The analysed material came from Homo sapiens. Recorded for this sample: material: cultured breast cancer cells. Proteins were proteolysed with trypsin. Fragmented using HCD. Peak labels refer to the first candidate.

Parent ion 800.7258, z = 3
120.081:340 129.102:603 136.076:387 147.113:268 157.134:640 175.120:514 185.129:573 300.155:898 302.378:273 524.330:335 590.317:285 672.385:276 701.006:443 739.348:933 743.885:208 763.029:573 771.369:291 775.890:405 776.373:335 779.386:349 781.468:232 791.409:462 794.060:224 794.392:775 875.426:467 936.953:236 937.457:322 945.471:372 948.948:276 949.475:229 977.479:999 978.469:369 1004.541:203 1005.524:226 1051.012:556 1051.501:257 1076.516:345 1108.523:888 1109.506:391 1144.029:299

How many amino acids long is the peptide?
A total of 20 residues.

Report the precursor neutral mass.
Using (m/z − 1.00728) × 3, the mass is 2399.156 Da.

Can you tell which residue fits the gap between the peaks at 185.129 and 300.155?
The observed gap, 115.026, agrees with the residue mass of aspartate (D), 115.027.

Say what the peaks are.
120.081 is F immonium, 157.134 is a2, 175.120 is y1, 185.129 is b2, 300.155 is b3, 524.330 is y4, 590.317 is y9^2, 701.006 is y17^3, 739.348 is y18^3, 743.885 is y12-CH4SO^2, 763.029 is y19^3, 775.890 is y12^2, 779.386 is parent-CH4SO^3, 781.468 is y6, 875.426 is y14^2, 945.471 is y16-CH4SO^2, 948.948 is y15^2, 977.479 is y16^2, 1051.012 is y17^2, 1076.516 is y18-CH4SO^2, 1108.523 is y18^2, 1144.029 is y19^2

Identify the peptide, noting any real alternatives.
LADFGFAQHM(+15.99)SPWDEKHVLR
Conf.: firm